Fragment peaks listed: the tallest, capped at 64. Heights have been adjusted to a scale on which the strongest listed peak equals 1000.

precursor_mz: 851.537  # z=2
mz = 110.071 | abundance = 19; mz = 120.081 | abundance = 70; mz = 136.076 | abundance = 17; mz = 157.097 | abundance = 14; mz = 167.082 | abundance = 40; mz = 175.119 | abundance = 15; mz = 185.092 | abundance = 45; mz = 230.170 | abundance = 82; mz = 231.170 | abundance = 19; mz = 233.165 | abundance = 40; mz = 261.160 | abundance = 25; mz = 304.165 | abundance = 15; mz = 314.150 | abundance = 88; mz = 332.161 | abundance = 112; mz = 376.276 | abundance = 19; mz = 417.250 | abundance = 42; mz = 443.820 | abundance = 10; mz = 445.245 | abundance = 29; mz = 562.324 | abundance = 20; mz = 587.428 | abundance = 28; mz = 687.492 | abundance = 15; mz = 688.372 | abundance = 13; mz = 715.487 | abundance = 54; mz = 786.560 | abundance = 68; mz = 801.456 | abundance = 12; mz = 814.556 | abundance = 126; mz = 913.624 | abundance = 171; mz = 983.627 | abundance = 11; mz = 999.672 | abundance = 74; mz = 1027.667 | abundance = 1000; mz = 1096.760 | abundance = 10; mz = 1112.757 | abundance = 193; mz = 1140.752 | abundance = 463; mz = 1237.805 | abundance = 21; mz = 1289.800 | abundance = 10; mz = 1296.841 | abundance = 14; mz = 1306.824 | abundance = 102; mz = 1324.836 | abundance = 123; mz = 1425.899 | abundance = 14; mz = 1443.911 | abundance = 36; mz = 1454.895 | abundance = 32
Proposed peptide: [TMT6plex]-K[TMT6plex]QVVNIPSFIV
Estimated confidence: 0.99
Mods: a TMT 6/10/11-plex tag on the N-terminus and a TMT 6/10/11-plex tag on K1
Theoretical neutral mass: 1701.0595 Da
Explained intensity: 92%
Bond coverage: 9 of 10
Source protein: Small ribosomal subunit protein uS4 (RPS9, P46781)
Position in protein: 139-149
Peptide ends: one end was not made by the enzyme
Order not shown by the fragments: I10-V11
Peak labels:
mz = 110.071 | abundance = 19 | label = ?; mz = 120.081 | abundance = 70 | label = Imm-F; mz = 136.076 | abundance = 17 | label = ?; mz = 157.097 | abundance = 14 | label = int(PS-CO); mz = 167.082 | abundance = 40 | label = int(PS-H2O); mz = 175.119 | abundance = 15 | label = ?; mz = 185.092 | abundance = 45 | label = int(PS); mz = 230.170 | abundance = 82 | label = intact tag; mz = 231.170 | abundance = 19 | label = y2; mz = 233.165 | abundance = 40 | label = int(FI-CO); mz = 261.160 | abundance = 25 | label = int(FI); mz = 304.165 | abundance = 15 | label = ?; mz = 314.150 | abundance = 88 | label = int(PSF-H2O); mz = 332.161 | abundance = 112 | label = int(PSF); mz = 376.276 | abundance = 19 | label = ?; mz = 417.250 | abundance = 42 | label = ?; mz = 443.820 | abundance = 10 | label = ?; mz = 445.245 | abundance = 29 | label = int(IPSF); mz = 562.324 | abundance = 20 | label = y5; mz = 587.428 | abundance = 28 | label = b1; mz = 687.492 | abundance = 15 | label = a2; mz = 688.372 | abundance = 13 | label = ?; mz = 715.487 | abundance = 54 | label = b2; mz = 786.560 | abundance = 68 | label = a3; mz = 801.456 | abundance = 12 | label = ?; mz = 814.556 | abundance = 126 | label = b3; mz = 913.624 | abundance = 171 | label = b4; mz = 983.627 | abundance = 11 | label = ?; mz = 999.672 | abundance = 74 | label = a5; mz = 1027.667 | abundance = 1000 | label = b5; mz = 1096.760 | abundance = 10 | label = ?; mz = 1112.757 | abundance = 193 | label = a6; mz = 1140.752 | abundance = 463 | label = b6; mz = 1237.805 | abundance = 21 | label = b7; mz = 1289.800 | abundance = 10 | label = ?; mz = 1296.841 | abundance = 14 | label = a8; mz = 1306.824 | abundance = 102 | label = b8-H2O; mz = 1324.836 | abundance = 123 | label = b8; mz = 1425.899 | abundance = 14 | label = ?; mz = 1443.911 | abundance = 36 | label = ?; mz = 1454.895 | abundance = 32 | label = ?

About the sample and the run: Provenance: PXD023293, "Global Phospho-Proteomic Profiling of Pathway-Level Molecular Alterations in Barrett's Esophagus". Sample organism: Homo sapiens. Recorded for this sample: material: esophageal biopsy; multiplexed: Barrett's esophagus, paired adjacent normal and non-Barrett's control biopsies. Protein cleavage by trypsin. Spectrometer: Q Exactive HF-X. The peak lists were processed by MaxQuant, which moves fragments of known charge to their 1+ m/z.